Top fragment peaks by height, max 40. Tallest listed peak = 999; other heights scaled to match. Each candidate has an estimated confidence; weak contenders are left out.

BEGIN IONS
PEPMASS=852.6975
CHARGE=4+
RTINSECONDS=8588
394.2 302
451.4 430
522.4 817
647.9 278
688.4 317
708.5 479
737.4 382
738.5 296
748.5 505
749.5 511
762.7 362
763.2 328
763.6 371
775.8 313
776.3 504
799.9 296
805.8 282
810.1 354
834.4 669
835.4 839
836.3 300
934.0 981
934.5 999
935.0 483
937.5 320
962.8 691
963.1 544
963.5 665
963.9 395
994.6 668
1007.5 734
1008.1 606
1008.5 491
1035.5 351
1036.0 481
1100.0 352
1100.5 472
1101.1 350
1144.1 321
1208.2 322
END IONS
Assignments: b14^2+ at 934.0, y2 at 522.4, b15^2+ at 1007.5, y6 at 994.6, b16^2+ at 1036.0, y3 at 708.5, b17^2+ at 1100.5, y1 at 451.4, y5 at 937.5, b9^2+ at 647.9
Plausible peptides:
1. (itraq8)-SGPFGQIFRPDNFVFGQSGAGNN(deam)WAK(itraq8) 0.40
2. (itraq8)-SGPFGQIFRPDNFVFGQSGAGN(deam)NWAK(itraq8) 0.30
3. (itraq8)-SGPFGQIFRPDNFVFGQSGAGNNWAK(itraq8) selected as M+1 0.10
4. something unlisted 0.20

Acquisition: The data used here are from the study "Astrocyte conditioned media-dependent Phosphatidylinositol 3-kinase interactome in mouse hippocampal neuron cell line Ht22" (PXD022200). In terms of species, the sample is from Mus musculus. Light formalin crosslinking, p85 PI3K immunoprecipitation, urea denaturation, TCEP/4-vinylpyridine, trypsin digest, iTRAQ 8plex, pooled; C18 pH 2 cleanup plus high-pH RP fractions; 260-min nano-LC C18, Orbitrap Fusion SPS-MS3 reporter quantification. Conditions of this sample: strain: Ht22; material: cells; extract: PI3K p85 immunoprecipitate; mixed channels: astrocyte conditioned media x3, cell-free media x3, blocking-peptide negative control. Proteins were proteolysed with trypsin. Instrument used: Orbitrap Fusion. Fragmentation used: CID. Low-resolution MS/MS; allow 0.5 m/z on fragment masses.